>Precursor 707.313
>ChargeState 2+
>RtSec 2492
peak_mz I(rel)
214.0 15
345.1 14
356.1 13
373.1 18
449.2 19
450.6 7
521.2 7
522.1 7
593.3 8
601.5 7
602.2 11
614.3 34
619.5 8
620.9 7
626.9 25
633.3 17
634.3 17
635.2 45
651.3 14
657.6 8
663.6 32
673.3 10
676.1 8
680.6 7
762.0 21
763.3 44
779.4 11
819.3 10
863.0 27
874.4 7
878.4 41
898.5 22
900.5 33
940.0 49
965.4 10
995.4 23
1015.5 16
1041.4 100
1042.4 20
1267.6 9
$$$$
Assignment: WWYDKGEC(pam)GAK
Assignment confidence: favoured, 70%
Not ruled out: none of these - outside chance, 30%
Interpreted peaks:
345.1,a_2
356.1,b_2-NH3
373.1,b_2
449.2,y_4
521.2,y_9^2+
614.3,y_10^2+
633.3,b_4-H2O
634.3,b_10^2+
635.2,y_6
651.3,b_4
763.3,y_7
779.4,b_5
819.3,b_6-NH3
878.4,y_8
965.4,b_7
1041.4,y_9
1042.4,y_9 isotope
1267.6,b_10

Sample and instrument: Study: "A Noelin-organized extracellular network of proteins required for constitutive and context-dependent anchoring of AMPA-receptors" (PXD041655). Organisms in this study: Mus musculus and Rattus norvegicus. The enzyme used for digestion was trypsin. The fragmentation method was CID. Fragment m/z values are accurate only to about 0.5.